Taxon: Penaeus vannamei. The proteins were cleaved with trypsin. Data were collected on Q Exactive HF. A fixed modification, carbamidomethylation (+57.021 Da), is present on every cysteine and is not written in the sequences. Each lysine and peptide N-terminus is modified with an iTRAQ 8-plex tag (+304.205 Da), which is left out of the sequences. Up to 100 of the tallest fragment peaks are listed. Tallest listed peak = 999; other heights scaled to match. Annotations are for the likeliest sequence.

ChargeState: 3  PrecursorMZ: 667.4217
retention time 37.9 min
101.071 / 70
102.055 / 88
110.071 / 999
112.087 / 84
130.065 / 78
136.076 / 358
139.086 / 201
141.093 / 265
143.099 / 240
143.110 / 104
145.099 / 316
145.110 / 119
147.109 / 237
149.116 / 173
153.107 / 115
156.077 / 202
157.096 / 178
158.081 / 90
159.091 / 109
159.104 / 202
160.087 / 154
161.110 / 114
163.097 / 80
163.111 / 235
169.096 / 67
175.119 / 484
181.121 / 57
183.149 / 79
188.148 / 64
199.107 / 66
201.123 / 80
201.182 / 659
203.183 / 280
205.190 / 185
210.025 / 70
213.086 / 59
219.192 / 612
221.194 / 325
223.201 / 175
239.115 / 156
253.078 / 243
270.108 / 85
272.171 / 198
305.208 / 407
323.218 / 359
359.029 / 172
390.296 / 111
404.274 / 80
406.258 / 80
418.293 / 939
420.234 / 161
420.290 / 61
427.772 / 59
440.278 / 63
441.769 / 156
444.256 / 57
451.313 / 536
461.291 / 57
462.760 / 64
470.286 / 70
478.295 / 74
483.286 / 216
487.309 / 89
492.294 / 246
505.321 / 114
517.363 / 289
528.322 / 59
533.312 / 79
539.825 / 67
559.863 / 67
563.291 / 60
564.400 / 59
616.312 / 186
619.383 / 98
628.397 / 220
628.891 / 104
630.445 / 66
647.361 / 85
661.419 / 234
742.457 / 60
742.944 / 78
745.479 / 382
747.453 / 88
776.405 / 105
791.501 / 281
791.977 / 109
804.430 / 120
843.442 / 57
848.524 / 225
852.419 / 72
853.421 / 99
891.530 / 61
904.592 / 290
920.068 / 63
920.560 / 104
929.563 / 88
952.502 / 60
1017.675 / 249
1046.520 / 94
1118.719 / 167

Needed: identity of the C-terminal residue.
It is arginine (R).

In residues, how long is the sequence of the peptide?
12 amino acid residues.

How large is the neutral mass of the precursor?
Result 1999.243 Da; calc: (m/z − 1.00728) × 3.

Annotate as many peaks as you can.
110.071 immonium H | 112.087 immonium R-NH3 | 175.119 y1 | 272.171 y2 | 390.296 a1 | 418.293 b1 | 441.769 b5²⁺ | 483.286 b6-H2O²⁺ | 492.294 b6²⁺ | 517.363 b2 | 528.322 y11³⁺ | 539.825 b7-H2O²⁺ | 559.863 y7²⁺ | 619.383 y8-H2O²⁺ | 628.397 y8²⁺ | 630.445 b3 | 661.419 precursor-H2O³⁺ | 742.457 y10²⁺ | 745.479 b4 | 791.501 y4 | 791.977 y11²⁺ | 904.592 y5 | 1017.675 y6 | 1118.719 y7

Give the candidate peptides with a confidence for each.
LVLDHTLISKPR [0.99]